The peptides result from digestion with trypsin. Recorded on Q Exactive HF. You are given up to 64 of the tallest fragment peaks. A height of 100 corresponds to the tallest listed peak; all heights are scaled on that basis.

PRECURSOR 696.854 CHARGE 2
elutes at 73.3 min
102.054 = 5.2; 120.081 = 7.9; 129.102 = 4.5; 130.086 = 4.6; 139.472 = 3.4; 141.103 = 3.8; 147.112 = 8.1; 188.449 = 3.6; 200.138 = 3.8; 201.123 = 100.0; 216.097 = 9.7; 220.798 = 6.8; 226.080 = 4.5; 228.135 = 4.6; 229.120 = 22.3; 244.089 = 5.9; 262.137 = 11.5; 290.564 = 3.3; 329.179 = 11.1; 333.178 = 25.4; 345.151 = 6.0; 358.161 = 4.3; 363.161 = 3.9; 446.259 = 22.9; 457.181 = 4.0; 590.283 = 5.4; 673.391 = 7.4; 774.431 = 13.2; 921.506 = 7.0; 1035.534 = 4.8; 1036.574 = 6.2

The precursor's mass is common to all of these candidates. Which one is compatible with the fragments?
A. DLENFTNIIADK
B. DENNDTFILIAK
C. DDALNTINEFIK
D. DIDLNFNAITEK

The peptide is DLENFTNIIADK (A). Matched b and y ions per candidate: 10 for A, 1 for B, 1 for C and 2 for D.

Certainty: 99%
Peak identities:
E immonium: 102.05
F immonium: 120.08
y1-H2O: 129.10
y1-NH3: 130.09
y1: 147.11
NI-CO internal: 200.14
a2: 201.12
TN internal: 216.10
NI internal: 228.14
b2: 229.12
y2: 262.14
TNI internal: 329.18
y3: 333.18
b3: 358.16
y4: 446.26
y6: 673.39
y7: 774.43
y8: 921.51
y9: 1035.53